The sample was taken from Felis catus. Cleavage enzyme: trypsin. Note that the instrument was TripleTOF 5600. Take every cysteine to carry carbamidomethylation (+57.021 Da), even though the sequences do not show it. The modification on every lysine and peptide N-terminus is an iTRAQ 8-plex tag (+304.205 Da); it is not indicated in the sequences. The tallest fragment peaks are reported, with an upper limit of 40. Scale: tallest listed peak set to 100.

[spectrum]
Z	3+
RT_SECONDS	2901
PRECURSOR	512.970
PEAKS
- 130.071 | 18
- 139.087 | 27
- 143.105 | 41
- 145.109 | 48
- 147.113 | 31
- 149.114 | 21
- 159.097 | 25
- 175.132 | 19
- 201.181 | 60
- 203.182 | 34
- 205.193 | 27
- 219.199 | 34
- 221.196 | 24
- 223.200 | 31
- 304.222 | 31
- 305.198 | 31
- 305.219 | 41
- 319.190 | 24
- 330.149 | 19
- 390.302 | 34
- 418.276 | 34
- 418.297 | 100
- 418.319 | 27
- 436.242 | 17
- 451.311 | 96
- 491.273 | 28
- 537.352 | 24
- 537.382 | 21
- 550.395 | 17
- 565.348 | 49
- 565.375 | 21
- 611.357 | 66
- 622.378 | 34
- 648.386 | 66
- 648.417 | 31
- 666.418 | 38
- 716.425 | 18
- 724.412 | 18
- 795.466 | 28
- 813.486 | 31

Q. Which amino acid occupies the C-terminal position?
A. Lysine, written K.

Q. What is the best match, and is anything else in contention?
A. IFTFICK
Est. probability: 0.99
Alternative assignments: none found

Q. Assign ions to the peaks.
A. 418.297 is b1; 451.311 is y1; 611.357 is y2; 666.418 is b3; 390.302 is a1; 648.417 is b3-H2O; 813.486 is b4; 795.466 is b4-H2O; 565.375 is b2; 537.382 is a2

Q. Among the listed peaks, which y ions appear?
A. y1 and y2.